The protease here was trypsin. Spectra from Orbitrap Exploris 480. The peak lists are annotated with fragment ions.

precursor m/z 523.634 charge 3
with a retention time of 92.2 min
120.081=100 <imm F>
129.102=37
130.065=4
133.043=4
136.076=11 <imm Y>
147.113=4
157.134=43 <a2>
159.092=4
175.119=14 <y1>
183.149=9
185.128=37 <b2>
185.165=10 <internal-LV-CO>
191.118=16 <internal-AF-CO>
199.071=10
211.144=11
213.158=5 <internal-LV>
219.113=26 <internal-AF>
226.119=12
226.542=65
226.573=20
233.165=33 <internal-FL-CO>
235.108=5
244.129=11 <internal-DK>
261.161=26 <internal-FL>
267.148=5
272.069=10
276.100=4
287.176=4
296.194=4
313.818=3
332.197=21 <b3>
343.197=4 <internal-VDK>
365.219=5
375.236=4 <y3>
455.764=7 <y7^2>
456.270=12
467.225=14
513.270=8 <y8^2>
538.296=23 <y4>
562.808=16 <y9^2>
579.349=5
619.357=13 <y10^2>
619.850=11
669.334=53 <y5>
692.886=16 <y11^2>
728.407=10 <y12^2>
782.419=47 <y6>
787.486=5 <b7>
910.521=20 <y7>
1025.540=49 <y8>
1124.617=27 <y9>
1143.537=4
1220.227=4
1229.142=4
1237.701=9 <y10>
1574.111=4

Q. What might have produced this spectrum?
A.
  IAFLVDKLMYSLR (99%)